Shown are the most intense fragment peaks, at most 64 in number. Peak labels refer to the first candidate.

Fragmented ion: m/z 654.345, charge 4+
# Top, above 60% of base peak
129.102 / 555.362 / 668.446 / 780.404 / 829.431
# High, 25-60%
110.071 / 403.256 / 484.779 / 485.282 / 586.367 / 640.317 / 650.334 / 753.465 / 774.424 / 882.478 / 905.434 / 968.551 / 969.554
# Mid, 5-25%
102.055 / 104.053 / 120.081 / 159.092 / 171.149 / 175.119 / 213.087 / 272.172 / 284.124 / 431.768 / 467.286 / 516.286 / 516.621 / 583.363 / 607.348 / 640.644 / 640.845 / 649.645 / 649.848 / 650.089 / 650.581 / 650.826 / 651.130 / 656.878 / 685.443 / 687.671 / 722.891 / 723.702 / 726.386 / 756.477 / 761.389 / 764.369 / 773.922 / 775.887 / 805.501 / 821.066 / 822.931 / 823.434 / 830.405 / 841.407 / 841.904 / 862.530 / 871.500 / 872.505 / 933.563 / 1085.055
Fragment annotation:
175.119 → y1+ +R
272.172 → y2+ +P
555.362 → y5+ +GLI
668.446 → y6+ +L
805.501 → y7+ +H
403.256 → y7++
862.530 → y8+ +G
431.768 → y8++
933.563 → y9+ +A
467.286 → y9++
1085.055 → y20++
723.702 → y20+++
761.389 → y21+++ +I
780.404 → y22+++ +G
829.431 → y23+++ +F
775.887 → b14++
841.407 → b15++ +M
905.434 → b17++ +AG
649.645 → b18+++ +H
640.845 → y12-H2O++
485.282 → b5-H2O+
650.089 → prec-NH3++++
102.055 → imm. E
104.053 → imm. M
110.071 → imm. H
120.081 → imm. F
650.334 → prec-NH3++++ M+1
650.581 → prec-NH3++++ M+2
650.826 → prec-NH3++++ M+3
841.904 → b15++ M+1
Likeliest peptide: KFGIGEQEREAASFMAGHLGLIPR (secure)
Monoisotopic mass: 2613.3486 Da | Explained intensity: 52% | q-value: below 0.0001 | Neutral mass: 2613.351 Da
Another precursor seems to contribute: VRVLDGIKMEAVMAEPDAVNALIR [z=4] - y5+ 586.367, b7+ 753.465, y7+ 756.477, y8+ 871.500, y9+ 968.551

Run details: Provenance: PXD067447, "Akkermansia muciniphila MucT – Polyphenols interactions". The sample was prepared from Akkermansia muciniphila ATCC BAA-835. Conditions of this sample: strain: MucT (ATCC BAA-835); material: cells; medium: basal medium; treatment: vehicle control; time: 21 h. Digested with trypsin. Instrument: Orbitrap Exploris 480 (fragmentation by HCD).